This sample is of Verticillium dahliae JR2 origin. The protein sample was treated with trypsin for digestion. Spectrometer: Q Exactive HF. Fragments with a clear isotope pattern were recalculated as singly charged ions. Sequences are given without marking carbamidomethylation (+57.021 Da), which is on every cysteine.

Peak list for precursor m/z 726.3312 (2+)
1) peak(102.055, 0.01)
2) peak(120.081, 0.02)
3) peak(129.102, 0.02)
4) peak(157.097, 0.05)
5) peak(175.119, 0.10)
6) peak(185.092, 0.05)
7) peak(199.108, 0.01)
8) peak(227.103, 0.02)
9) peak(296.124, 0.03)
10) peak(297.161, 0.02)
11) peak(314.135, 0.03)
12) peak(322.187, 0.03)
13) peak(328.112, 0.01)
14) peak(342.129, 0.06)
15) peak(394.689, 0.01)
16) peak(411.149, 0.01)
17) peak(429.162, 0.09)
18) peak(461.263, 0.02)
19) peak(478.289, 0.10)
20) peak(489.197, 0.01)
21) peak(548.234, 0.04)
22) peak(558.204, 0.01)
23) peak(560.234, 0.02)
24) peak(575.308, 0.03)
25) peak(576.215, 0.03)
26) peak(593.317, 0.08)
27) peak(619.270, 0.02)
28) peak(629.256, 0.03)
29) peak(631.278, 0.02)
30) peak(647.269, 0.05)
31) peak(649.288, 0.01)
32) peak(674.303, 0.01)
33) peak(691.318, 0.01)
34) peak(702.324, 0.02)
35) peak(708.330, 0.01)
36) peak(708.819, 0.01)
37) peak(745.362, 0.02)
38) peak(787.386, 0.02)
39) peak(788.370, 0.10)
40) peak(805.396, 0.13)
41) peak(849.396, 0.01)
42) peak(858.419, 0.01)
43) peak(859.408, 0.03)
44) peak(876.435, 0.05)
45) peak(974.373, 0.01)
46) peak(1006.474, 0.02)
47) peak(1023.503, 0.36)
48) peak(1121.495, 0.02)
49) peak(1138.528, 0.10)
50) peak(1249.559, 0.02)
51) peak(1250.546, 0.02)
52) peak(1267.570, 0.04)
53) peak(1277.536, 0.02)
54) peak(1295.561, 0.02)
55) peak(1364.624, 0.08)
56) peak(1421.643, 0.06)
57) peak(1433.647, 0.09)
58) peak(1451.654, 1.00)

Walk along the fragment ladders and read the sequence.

The uncharged mass of the precursor at m/z 726.3312 (2+) is 1450.648 Da.

From the C-terminus, the y series, with water plus one proton (19.018) as its origin:
y1 175.119: +156.101 = R
y3 478.289: +303.170 = a mass that would fit F + R
y4 593.317: +115.028 = D
y6 805.396: +212.079 = a mass that would fit D + P
y7 876.435: +71.039 = A
y8 1023.503: +147.068 = F
y9 1138.528: +115.025 = D
y10 1267.570: +129.042 = E
y11 1364.624: +97.054 = P
The gap from the last y ion to the whole peptide (MH+) is 87.03, which corresponds to S

b series, reading in from the N-terminus, initial value a proton (1.007):
b2 185.092: +184.085 = a mass that would fit P + S
b3 314.135: +129.043 = E
b4 429.162: +115.027 = D
b6 647.269: +218.107 = a mass that would fit A + F
b(n) 974.373: +327.104 = an unassigned stretch
b(n) 1277.536: +303.163 = a mass that would fit F + R
Step from the last b ion to MH+ less water: 156.11 = R

Combined: SPEDFA[212.079 Da]D[303.163 Da]R. These steps give only the mass of each gap.

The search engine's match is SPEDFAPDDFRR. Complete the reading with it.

- PD: calculated 212.080, observed 212.079
- FR: calculated 303.170, observed 303.163
Whole peptide: calculated 1450.648 Da, measured 1450.648.

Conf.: almost certain
Assignments: 102.055 imm(E), 120.081 imm(F), 157.097 a2, 175.119 y1, 185.092 b2, 199.108 int(PE-28), 227.103 int(PE), 296.124 b3-18, 314.135 b3, 328.112 int(PDD), 342.129 int(PED), 394.689 y6-17(2+), 411.149 b4-18, 429.162 b4, 461.263 y3-17, 478.289 y3, 489.197 int(PEDF), 560.234 int(PEDFA), 575.308 y4-18, 593.317 y4, 619.270 a6, 629.256 b6-18, 647.269 b6, 674.303 y11-17(2+), 691.318 y5-17, 787.386 y6-18, 788.370 y6-17, 805.396 y6, 858.419 y7-18, 859.408 y7-17, 876.435 y7, 974.373 b9, 1006.474 y8-17, 1023.503 y8, 1121.495 y9-17, 1138.528 y9, 1249.559 y10-18, 1250.546 y10-17, 1267.570 y10, 1277.536 b11, 1364.624 y11, 1451.654 precursor